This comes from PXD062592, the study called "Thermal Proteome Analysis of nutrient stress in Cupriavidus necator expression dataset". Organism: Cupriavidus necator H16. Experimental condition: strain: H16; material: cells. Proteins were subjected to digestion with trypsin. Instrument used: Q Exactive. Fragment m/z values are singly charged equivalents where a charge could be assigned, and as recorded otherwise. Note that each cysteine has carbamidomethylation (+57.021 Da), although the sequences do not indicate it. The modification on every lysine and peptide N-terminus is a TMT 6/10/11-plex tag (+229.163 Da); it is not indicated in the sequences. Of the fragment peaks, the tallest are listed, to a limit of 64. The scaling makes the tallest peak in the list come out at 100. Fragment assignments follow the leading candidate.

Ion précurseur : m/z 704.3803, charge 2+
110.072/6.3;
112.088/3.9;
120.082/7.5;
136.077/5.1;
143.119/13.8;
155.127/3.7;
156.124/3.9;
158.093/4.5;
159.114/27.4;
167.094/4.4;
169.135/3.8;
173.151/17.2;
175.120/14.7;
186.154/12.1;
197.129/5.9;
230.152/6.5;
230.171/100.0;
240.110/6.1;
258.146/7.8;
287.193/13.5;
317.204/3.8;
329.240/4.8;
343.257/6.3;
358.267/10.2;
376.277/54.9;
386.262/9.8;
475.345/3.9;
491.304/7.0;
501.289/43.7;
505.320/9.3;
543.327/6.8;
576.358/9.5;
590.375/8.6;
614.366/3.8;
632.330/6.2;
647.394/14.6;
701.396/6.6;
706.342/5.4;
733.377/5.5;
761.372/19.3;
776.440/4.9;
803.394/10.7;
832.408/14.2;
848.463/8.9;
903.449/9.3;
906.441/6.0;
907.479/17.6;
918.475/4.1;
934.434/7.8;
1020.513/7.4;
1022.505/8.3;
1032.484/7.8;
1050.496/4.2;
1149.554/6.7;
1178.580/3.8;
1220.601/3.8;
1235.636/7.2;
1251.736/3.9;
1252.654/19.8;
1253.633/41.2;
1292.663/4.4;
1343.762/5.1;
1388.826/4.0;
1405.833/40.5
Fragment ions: 376.277 y1; 505.320 y2; 576.358 y3; 647.394 y4; 776.440 y5; 907.479 y6; 1022.505 y7; 287.193 b1; 386.262 b2; 501.289 b3; 632.330 b4; 761.372 b5; 832.408 b6; 903.449 b7; 1032.484 b8; 358.267 a2; 733.377 a5; 230.171 intact tag
Putative peptide: GVDMEAAEK (prob. 99%)
PTMs: only the fixed ones; Formula: C54[13C]8H104N12[15N]2O20S; Calculated mass: 1406.7481 Da; Intensity explained: 47%; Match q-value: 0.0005; From protein: Signal recognition particle protein (ffh, Q0K6Q5); Residues: 318-326; Protein's organism: Cupriavidus necator; Observed mass: 1406.746 Da; Order not shown by the fragments: none